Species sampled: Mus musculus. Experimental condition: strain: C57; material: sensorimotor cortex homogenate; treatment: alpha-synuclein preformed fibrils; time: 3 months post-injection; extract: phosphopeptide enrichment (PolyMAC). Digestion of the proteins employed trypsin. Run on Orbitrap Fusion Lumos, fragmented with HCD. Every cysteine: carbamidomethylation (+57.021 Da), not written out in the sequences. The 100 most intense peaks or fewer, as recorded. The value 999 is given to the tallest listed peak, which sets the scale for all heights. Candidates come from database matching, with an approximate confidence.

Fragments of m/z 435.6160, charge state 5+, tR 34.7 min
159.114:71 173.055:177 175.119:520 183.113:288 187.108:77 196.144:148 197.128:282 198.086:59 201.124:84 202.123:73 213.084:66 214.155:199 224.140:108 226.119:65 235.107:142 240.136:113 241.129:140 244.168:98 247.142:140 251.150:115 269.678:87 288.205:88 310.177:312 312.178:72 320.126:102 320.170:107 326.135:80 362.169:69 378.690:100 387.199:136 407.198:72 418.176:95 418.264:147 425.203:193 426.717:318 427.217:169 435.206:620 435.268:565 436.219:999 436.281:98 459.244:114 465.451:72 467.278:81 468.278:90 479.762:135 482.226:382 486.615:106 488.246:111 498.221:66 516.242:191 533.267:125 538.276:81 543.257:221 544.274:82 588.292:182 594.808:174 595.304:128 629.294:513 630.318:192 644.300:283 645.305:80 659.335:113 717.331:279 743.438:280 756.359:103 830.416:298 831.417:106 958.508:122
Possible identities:
  TREEQVDGATEKLEEFHR	99%
Mods: none
Mass error: +1.7 ppm
Intensity explained: 30%
Cleavages seen: 13 of 17
Order not shown by the fragments: T1-E3, V6-G8
Peak identities: y1 = 175.119, b2-NH3 = 241.129, y2 = 312.178, y7 3+ = 320.170, b3 = 387.199, y6-NH3 2+ = 407.198, y3 = 459.244, y7 2+ = 479.762, a4 = 488.246, b4-H2O = 498.221, b4 = 516.242, y8 2+ = 544.274, y4 = 588.292, y9 2+ = 594.808, y9 2+ iso1 = 595.304, y10 2+ = 630.318, b5 = 644.300, b5 iso1 = 645.305, y5 = 717.331, y6 = 830.416, y6 iso1 = 831.417, y7 = 958.508